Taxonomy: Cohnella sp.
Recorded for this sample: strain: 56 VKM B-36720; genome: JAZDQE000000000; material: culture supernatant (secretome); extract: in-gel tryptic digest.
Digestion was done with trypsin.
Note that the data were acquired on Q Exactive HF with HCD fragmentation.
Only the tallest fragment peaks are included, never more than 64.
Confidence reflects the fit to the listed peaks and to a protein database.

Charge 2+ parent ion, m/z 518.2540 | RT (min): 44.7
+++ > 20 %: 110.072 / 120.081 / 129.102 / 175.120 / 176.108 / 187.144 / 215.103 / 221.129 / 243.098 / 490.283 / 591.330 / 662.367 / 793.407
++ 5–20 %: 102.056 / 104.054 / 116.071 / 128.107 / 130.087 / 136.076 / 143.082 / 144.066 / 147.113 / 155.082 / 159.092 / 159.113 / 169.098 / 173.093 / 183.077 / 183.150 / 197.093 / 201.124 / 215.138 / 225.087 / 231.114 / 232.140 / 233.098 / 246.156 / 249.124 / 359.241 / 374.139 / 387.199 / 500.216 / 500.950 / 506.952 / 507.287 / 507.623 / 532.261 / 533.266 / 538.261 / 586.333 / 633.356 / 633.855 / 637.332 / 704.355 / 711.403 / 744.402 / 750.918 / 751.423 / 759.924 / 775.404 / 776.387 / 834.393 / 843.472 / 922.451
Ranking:
  (+42.01)-AEMATMIAR, 70%
  (+42.01)-AEMATMLAR, 15%
Mass alone cannot separate the I and L versions.
Observed mass: 1034.493 Da
Explained peaks for the first candidate: immonium E = 102.056, immonium M = 104.054, AT-H2O internal = 155.082, AT internal = 173.093, y1 = 175.120, a2 = 215.103, b2-H2O = 225.087, TM internal = 233.098, b2 = 243.098, y2 = 246.156, y3 = 359.241, b3 = 374.139, y4 = 490.283, y5 = 591.330, y6 = 662.367, y7-H2O = 775.404, y7-NH3 = 776.387, y7 = 793.407, y8 = 922.451